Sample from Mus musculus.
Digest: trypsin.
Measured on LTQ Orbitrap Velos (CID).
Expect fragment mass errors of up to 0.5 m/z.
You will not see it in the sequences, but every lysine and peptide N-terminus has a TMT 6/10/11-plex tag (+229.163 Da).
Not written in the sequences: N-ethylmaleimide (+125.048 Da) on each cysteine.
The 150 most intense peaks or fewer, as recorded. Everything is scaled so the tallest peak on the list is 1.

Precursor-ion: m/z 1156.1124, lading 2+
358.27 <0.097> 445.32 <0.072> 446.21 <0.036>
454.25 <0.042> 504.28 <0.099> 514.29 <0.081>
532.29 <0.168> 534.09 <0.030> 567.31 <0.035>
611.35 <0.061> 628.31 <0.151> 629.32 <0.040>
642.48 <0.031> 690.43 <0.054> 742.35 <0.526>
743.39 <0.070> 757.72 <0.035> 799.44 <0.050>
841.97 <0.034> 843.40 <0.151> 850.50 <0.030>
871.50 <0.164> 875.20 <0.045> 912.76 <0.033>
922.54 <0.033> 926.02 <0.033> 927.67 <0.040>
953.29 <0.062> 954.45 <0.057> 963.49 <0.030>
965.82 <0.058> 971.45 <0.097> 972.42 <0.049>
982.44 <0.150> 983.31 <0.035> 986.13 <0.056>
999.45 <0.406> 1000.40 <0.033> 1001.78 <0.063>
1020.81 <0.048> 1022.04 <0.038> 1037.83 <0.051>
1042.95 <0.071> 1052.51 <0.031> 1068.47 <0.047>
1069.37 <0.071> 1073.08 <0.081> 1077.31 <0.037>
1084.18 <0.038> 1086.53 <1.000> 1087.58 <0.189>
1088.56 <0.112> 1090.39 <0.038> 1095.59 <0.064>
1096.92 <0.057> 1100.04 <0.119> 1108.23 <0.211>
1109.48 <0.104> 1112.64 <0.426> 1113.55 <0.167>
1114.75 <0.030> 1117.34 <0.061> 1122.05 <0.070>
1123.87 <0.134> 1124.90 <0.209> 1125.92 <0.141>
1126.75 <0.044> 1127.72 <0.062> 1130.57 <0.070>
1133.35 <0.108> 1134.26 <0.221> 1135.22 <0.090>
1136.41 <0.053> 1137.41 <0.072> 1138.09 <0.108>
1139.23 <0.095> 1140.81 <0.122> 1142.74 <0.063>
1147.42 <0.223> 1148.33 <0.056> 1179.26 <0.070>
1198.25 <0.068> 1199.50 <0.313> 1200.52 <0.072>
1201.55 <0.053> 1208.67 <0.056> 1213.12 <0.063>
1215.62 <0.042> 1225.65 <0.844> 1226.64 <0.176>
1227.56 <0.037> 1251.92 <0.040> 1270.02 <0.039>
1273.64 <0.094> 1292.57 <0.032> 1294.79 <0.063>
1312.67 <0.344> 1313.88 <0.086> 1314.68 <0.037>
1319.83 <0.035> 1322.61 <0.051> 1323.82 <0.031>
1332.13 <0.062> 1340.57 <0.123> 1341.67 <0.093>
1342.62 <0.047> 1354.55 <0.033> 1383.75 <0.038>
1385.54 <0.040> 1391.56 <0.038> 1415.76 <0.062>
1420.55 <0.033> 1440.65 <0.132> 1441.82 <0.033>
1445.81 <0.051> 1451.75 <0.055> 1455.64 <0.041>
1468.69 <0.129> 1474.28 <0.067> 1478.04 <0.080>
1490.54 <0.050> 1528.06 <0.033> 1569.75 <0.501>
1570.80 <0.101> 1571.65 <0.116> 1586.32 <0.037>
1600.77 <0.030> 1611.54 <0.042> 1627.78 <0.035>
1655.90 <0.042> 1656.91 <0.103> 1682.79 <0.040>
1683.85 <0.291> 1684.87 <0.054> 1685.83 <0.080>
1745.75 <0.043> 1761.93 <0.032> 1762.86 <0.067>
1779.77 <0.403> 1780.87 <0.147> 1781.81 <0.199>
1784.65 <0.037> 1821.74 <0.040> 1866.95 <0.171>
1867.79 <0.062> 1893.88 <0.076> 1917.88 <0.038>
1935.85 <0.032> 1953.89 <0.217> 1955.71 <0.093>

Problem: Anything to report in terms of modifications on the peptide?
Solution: Nope.

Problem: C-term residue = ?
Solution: R, that is, arginine.

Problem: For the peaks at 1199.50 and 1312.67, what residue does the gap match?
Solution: The gap amounts to 113.17; the matching residue is leucine or isoleucine (L/I) at residue mass 113.08.

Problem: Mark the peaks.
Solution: b1 (358.27) | b2 (445.32) | a3 (504.28) | b3-H2O (514.29) | b3 (532.29) | y5 (628.31) | b4 (629.32) | y6 or b5 (742.35) | b6 (843.40) | y7 (871.50) | b7 (971.45) | b7 iso1 (972.42) | y8-NH3 (982.44) | y8-NH3 iso1 (983.31) | y8 (999.45) | y8 iso1 (1000.40) | b8-H2O (1068.47) | b8 (1086.53) | b8 iso1 (1087.58) | y9-NH3 (1095.59) | y9 (1112.64) | y9 iso1 (1113.55) | b9 (1199.50) | b9 iso1 (1200.52) | y10-NH3 (1208.67) | y10 (1225.65) | y10 iso1 (1226.64) | b10 (1312.67) | y11-H2O (1322.61) | y11 (1340.57) | y11 iso1 (1341.67) | b11 (1440.65) | b11 iso1 (1441.82) | y12-NH3 (1451.75) | y12 (1468.69) | y13 (1569.75) | y13 iso1 (1570.80) | y14 (1682.79) | b13 (1683.85) | b13 iso1 (1684.87) | y15-H2O (1761.93) | y15 (1779.77) | y16 (1866.95) | y16 iso1 (1867.79) | b15 (1893.88) | y17-H2O (1935.85) | y17 (1953.89)

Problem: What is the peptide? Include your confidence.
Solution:
1) QSSPLTQDIIQENPLQDR 0.99

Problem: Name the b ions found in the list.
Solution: b1, b2, b3, b4, b6, b7, b8, b9, b10, b11, b13 and b15.